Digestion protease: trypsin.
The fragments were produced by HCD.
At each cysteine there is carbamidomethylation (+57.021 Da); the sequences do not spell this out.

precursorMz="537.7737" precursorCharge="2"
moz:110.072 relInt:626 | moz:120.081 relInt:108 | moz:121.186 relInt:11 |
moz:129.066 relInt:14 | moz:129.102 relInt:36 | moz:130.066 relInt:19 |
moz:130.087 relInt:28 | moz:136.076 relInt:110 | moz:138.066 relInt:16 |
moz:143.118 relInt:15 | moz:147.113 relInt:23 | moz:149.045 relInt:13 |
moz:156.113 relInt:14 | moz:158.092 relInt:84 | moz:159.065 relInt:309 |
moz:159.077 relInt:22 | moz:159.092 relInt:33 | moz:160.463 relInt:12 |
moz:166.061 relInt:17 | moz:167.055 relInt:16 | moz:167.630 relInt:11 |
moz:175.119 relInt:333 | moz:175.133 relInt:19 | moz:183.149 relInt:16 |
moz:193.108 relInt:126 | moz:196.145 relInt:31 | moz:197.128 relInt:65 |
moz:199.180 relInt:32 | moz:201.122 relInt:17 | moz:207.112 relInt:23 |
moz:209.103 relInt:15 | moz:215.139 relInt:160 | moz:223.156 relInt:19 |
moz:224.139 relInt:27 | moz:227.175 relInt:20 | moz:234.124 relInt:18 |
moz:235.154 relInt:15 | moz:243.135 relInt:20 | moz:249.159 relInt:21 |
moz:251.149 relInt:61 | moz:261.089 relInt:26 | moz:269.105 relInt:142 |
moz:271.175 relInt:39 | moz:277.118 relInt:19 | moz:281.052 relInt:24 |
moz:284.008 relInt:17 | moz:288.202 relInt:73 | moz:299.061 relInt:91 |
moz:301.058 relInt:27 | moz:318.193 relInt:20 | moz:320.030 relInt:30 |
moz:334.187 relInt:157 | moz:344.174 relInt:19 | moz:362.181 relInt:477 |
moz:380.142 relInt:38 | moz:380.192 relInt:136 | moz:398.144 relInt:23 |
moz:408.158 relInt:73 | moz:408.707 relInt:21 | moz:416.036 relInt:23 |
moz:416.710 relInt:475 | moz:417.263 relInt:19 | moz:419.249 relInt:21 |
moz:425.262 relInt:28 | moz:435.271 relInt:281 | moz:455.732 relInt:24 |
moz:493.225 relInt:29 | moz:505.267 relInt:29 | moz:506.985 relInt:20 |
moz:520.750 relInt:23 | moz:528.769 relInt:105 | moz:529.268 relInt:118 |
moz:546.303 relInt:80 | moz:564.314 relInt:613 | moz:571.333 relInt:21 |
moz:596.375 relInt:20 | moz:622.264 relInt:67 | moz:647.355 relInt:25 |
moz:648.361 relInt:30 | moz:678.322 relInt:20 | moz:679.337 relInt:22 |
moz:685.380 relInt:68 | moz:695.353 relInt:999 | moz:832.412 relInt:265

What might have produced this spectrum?
Q[Deamidated]LHMEFLR
Probability: 0.99

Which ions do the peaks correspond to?
Imm-H 110.072 | Imm-F 120.081 | y1-NH3 158.092 | y1 175.119 | a2 215.139 | internal LH-CO 223.156 | b2 243.135 | internal LH 251.149 | internal ME 261.089 | internal HM 269.105 | y2-NH3 271.175 | internal EF 277.118 | y2 288.202 | b3-H2O 362.181 | b3 380.192 | internal MEF 408.158 | y6++ 416.710 | y3-H2O 417.263 | y3 435.271 | b4-H2O 493.225 | precursor-H2O++ 528.769 | precursor-H2O++ isotope 529.268 | y4-H2O 546.303 | y4 564.314 | b5-H2O 622.264 | y5-NH3 678.322 | y5 695.353 | y6 832.412

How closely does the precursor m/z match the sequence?
The theoretical value, m/z 537.7737, yields a relative error of 0.0 ppm.